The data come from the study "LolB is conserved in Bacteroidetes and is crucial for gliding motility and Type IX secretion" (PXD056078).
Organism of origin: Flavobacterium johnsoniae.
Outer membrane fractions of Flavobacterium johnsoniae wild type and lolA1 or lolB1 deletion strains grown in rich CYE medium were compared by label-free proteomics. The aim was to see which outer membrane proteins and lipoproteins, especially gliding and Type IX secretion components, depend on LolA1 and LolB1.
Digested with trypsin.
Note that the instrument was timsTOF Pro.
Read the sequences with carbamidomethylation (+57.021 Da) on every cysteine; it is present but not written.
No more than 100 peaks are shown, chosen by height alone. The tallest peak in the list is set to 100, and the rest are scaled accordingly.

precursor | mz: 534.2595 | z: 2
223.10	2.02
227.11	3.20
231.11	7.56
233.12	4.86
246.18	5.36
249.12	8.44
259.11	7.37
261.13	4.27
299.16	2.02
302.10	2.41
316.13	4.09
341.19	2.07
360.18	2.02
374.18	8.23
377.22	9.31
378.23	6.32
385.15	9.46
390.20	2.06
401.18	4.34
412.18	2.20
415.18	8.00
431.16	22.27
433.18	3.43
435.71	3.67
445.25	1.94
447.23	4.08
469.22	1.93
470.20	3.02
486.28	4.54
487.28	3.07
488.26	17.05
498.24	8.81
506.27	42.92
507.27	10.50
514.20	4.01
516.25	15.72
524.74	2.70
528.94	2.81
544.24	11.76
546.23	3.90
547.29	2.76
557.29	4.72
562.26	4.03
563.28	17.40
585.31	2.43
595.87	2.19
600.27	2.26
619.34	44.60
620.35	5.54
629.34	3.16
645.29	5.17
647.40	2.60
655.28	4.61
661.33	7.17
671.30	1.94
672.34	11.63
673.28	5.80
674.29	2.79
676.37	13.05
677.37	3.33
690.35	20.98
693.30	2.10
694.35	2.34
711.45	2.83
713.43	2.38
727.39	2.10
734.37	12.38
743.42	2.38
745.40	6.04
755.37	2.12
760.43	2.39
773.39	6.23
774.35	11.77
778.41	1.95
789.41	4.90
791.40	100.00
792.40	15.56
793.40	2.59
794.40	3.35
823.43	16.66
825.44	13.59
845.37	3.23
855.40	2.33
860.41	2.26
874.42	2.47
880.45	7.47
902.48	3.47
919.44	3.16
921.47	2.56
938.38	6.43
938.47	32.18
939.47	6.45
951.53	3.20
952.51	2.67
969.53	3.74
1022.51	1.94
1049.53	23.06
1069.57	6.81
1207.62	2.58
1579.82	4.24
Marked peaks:
246.18: y2
377.22: y3
506.27: y4
619.34: y5
734.37: y6
791.40: y7
938.47: y8
562.26: b5
488.26: y4-H2O
773.39: y7-H2O
259.11: b2-H2O
316.13: b3-H2O
431.16: b4-H2O
544.24: b5-H2O
673.28: b6-H2O
249.12: a2
374.18: internal LEM
507.27: y4 M+1
620.35: y5 M+1
674.29: b6-H2O M+1
792.40: y7 M+1
793.40: y7 M+2
939.47: y8 M+1
Likeliest peptide: EFGDLEMVK
Match probability: 50%
Not ruled out: EFGDIEMVK, 50%